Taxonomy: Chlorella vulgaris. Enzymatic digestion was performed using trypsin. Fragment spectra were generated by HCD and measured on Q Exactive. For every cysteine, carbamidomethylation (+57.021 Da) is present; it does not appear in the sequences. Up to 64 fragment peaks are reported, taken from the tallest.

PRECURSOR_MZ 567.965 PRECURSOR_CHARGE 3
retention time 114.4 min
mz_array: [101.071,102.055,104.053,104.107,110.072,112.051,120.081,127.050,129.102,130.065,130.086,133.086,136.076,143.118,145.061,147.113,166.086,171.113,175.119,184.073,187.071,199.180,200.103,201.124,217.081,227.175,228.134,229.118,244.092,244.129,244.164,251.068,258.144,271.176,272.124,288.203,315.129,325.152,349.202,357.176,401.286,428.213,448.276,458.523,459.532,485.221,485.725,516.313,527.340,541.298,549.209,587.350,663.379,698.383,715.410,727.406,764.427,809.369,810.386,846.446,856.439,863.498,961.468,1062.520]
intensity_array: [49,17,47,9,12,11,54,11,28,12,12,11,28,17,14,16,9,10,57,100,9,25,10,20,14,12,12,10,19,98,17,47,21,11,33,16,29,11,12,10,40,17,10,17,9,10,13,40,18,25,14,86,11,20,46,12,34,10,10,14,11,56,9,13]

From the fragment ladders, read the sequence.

A precursor at m/z 567.965 with charge 3+ means a neutral mass of 1700.873 Da.

From the C-terminus, the y series, with water plus one proton (19.018) as its origin:
y1 175.119: +156.101 = R
y2 288.203: +113.084 = L/I
y3 401.286: +113.083 = L/I
y4 516.313: +115.027 = D
y5 587.350: +71.037 = A
y6 715.410: +128.060 = Q
y7 846.446: +131.036 = M
y8 961.468: +115.022 = D
y9 1062.520: +101.052 = T
Beyond the last y ion, up to the whole peptide (MH+): 639.36 = a gap, left open

Here is the b series, read from the N-terminus and starting from a proton (1.007):
b2 227.175: +226.168 = a gap consistent with L/I + L/I
b? 541.298: +314.123 = a gap that could be Q + W
b? 856.439: +315.141 = a gap that could be E + W

The complement of y 1062.520 lies 99.07 from b 541.298: V

Together the steps give <226.168><314.123>VTDMQADLLR, with each open stretch written as its mass. I and L are not distinguished.

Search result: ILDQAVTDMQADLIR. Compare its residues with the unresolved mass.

226.168 = IL (calculated 226.168)
314.123 = DQA (calculated 314.123)
Peptide mass: 1700.877 Da (calculated).

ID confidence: 0.99
Labelled peaks: [(175.119, "y1+"), (288.203, "y2+"), (401.286, "y3+"), (516.313, "y4+"), (587.350, "y5+"), (715.410, "y6+"), (846.446, "y7+"), (961.468, "y8+"), (1062.520, "y9+"), (227.175, "b2+"), (541.298, "b5+"), (856.439, "b8+"), (271.176, "y2-NH3+"), (698.383, "y6-NH3+"), (349.202, "y6-H2O++"), (199.180, "a2+"), (315.129, "DQA internal"), (357.176, "LDQ internal"), (428.213, "LDQA internal"), (101.071, "immonium Q"), (104.053, "immonium M")]